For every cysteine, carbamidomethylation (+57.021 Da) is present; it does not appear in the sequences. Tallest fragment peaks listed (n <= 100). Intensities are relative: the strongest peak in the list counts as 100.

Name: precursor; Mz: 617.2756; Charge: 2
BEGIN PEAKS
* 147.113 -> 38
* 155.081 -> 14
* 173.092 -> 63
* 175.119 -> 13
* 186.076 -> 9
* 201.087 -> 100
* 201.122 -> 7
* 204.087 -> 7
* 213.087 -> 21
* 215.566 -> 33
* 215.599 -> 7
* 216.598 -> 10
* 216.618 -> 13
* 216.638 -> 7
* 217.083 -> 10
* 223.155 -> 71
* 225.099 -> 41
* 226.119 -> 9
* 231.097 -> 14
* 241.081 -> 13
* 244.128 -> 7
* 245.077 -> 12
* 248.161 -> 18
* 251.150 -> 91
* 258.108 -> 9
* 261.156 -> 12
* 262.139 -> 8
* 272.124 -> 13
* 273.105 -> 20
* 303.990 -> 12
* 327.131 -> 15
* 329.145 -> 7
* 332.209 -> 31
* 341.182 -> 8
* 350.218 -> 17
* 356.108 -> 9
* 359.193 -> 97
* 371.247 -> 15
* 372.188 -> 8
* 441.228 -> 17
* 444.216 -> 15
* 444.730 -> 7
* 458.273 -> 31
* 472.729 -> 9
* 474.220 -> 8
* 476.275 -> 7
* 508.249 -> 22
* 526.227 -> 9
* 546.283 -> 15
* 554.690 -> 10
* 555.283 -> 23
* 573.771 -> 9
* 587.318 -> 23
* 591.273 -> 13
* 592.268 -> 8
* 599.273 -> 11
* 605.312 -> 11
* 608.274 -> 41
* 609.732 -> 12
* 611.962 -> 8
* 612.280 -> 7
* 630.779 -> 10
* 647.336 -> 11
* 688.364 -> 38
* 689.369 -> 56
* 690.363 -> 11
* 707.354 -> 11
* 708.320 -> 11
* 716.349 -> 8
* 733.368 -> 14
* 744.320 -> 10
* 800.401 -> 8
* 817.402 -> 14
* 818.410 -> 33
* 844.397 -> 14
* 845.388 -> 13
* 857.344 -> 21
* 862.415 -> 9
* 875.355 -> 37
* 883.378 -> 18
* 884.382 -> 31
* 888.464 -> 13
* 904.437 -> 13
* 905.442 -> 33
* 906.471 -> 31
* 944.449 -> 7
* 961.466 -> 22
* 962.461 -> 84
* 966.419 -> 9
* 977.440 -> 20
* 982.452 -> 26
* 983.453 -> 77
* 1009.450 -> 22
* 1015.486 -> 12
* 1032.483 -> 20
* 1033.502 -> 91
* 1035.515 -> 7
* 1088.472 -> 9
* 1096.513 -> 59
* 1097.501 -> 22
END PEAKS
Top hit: HSSVDYADPDK [99%]
Mass error: +4.6 ppm
Matched intensity: 16%
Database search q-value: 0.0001
Protein: Caveolin-2 (CAV2, Q66WT7)
Location: 22-32
Order not fixed by the main ion series: H1-S2, S3-D5, Y6-A7
Ion assignments:
* 147.113 = y1
* 225.099 = b2
* 244.128 = y2-H2O
* 262.139 = y2
* 341.182 = y3-H2O
* 359.193 = y3
* 474.220 = y4
* 526.227 = b5
* 608.274 = p-H2O++
* 708.320 = y6
* 857.344 = b8-H2O
* 875.355 = b8
* 1009.450 = y9
Probably co-isolated: HLVYESDQNK [z=2] - b2 251.150, y2 261.156, b3 350.218, y5 591.273, y7 883.378, y8 982.452

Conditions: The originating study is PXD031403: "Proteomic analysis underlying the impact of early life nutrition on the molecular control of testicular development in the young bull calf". The analysed material came from Bos taurus. Testis tissue homogenized, digested with PreOmics iST kit; label-free DDA on Q Exactive HF-X with M-Class UPLC, C18 column, 85 min gradient. Experimental condition: material: testes parenchyma. Peptides were produced with trypsin as the protease. Fragmentation technique: HCD.